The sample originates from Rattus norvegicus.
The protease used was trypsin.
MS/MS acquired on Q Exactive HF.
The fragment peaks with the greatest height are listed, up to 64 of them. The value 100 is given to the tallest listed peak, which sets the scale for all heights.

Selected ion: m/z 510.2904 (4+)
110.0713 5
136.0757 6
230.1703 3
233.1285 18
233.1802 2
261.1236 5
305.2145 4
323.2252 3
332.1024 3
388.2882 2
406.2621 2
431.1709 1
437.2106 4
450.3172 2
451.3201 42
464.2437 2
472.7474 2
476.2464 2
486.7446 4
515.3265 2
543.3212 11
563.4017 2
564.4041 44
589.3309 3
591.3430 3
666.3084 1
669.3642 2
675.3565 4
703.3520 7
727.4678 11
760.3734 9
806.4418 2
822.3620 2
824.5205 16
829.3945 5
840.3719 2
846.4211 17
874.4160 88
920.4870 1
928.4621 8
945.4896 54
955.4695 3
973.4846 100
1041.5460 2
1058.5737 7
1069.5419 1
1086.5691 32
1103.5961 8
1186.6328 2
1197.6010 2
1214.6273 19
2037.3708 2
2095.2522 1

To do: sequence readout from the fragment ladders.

The precursor appears at m/z 510.2904 with charge 4+; its neutral mass is 2037.132 Da.

y ladder, starting at 19.018 for water plus a proton, read from the C-terminus:
y1 451.3201: +432.3023 = K(+304.21)
y2 564.4041: +113.0840 = L/I
y3 727.4678: +163.0637 = Y
y4 824.5205: +97.0527 = P
The gap from the last y ion to the whole peptide (MH+) is 1213.62, which corresponds to an open gap

b series | from N-terminus | start H+ (1.007):
b1 406.2621: +405.2548 = T with the terminal +304.21
b2 543.3212: +137.0591 = H
b3 703.3520: +160.0308 = C(+57.02)
b4 760.3734: +57.0214 = G
b5 874.4160: +114.0426 = N
b6 973.4846: +99.0686 = V
b7 1086.5691: +113.0845 = L/I
b8 1214.6273: +128.0582 = Q

So the match is (+304.21)-THC(+57.02)GNVLQPYLK(+304.21), and its mass works out to 2037.133 Da. These steps cannot tell L from I.

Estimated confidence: 99%
Annotation: 110.0713 imm H | 136.0757 imm Y | 233.1285 internal PY-CO | 261.1236 internal PY | 305.2145 whole tag | 332.1024 internal C(+57.02)GN | 406.2621 b1 | 431.1709 internal C(+57.02)GNV | 451.3201 y1 | 515.3265 a2 | 543.3212 b2 | 564.4041 y2 | 675.3565 a3 | 703.3520 b3 | 727.4678 y3 | 760.3734 b4 | 824.5205 y4 | 846.4211 a5 | 874.4160 b5 | 945.4896 a6 | 955.4695 b6-H2O | 973.4846 b6 | 1058.5737 a7 | 1069.5419 b7-NH3 | 1086.5691 b7 | 1186.6328 a8 | 1197.6010 b8-NH3 | 1214.6273 b8